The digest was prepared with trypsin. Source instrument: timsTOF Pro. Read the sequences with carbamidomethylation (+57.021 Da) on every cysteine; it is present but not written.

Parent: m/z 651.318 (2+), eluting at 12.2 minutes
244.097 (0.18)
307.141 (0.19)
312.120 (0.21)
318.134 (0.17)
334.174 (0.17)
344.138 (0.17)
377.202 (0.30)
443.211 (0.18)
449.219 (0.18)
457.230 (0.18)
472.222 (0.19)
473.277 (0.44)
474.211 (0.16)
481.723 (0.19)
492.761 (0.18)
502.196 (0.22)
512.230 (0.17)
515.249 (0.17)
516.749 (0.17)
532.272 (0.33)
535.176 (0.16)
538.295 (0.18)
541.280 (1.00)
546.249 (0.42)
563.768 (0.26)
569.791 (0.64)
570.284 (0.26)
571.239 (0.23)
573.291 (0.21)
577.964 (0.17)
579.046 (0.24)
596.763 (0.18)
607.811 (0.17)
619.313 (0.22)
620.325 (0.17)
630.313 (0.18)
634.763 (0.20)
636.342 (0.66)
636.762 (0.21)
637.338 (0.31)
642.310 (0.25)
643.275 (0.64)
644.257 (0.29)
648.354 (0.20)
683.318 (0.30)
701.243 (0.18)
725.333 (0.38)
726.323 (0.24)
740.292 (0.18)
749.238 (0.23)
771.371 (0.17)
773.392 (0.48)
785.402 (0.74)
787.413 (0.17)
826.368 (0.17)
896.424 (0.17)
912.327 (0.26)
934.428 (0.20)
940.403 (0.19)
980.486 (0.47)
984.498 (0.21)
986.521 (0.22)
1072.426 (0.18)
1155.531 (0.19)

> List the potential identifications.
1. YGPAQHAISTEK - almost certain

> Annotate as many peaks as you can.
{"y3": 377.20, "y8^2+": 457.23, "y9^2+": 492.76, "y10-18^2+": 532.27, "y10^2+": 541.28, "y11^2+": 569.79, "parent-18^2+": 642.31, "y6": 648.35, "b7": 725.33, "y7": 785.40, "y8-17": 896.42, "y9": 984.50, "b11": 1155.53}